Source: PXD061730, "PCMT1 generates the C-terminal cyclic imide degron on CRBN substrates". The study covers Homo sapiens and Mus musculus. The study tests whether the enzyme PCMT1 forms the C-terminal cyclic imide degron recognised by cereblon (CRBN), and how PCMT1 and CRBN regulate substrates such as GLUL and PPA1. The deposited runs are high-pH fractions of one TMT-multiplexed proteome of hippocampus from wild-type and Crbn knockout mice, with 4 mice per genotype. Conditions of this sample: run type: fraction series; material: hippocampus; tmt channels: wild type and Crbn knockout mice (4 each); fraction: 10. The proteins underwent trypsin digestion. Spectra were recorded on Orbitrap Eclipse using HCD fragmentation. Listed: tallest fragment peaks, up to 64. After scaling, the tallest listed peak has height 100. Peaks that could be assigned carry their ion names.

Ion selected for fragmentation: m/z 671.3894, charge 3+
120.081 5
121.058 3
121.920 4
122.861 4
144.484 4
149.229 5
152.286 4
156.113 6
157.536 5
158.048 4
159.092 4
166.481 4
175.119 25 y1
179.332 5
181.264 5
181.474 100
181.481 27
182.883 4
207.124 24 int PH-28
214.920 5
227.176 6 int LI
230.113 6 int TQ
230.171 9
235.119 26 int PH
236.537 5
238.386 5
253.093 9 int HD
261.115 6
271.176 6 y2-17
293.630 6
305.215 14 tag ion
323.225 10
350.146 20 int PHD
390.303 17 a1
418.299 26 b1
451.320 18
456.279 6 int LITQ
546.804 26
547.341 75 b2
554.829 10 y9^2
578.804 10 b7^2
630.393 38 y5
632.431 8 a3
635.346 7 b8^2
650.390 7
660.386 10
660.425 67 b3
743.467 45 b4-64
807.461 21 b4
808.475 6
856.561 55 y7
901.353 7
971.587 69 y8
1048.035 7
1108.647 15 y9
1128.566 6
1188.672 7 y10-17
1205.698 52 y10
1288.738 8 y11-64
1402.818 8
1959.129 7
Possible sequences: {"[TMTpro]-IELM[Oxidation]PHDLITQLLR": 0.99}
Mods: a TMTpro tag on the N-terminus and oxidation on M4 | Elemental formula: C84[13C]7H155N21[15N]2O25S | Theoretical neutral mass: 2011.1461 Da | Precursor error: +0.1 ppm | Explained intensity: 66% | Backbone bonds with an ion: 10 of 13 | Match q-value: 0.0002 | From protein: Gamma-tubulin complex component 2 (Tubgcp2, Q921G8) | Species: Mus musculus | Precursor neutral mass: 2011.146 Da